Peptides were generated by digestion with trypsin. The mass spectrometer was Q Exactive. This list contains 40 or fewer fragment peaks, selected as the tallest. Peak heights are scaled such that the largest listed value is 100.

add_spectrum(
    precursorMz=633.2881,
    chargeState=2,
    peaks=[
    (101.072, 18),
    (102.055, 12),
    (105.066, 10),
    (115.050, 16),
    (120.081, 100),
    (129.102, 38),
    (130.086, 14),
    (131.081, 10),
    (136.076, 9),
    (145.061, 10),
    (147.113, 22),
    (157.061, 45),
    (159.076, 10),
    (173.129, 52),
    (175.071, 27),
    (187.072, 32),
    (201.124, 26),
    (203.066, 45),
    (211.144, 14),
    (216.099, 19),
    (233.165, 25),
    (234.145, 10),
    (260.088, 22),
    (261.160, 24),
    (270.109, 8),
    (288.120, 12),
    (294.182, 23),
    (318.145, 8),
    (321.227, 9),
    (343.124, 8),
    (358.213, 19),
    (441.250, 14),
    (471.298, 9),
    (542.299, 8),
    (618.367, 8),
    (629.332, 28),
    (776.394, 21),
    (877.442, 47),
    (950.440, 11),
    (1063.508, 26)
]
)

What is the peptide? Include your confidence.
SDGETFSTFFK
Confidence: 0.99

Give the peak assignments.
102.055 immonium E, 120.081 immonium F, 129.102 y1-18, 130.086 y1-17, 147.113 y1, 159.076 internal-GE-28, 175.071 a2, 187.072 internal-GE, 203.066 b2, 260.088 b3, 270.109 internal-GET-18, 288.120 internal-GET, 294.182 y2, 441.250 y3, 542.299 y4, 629.332 y5, 776.394 y6, 877.442 y7, 1063.508 y9

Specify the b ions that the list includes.
b2 and b3.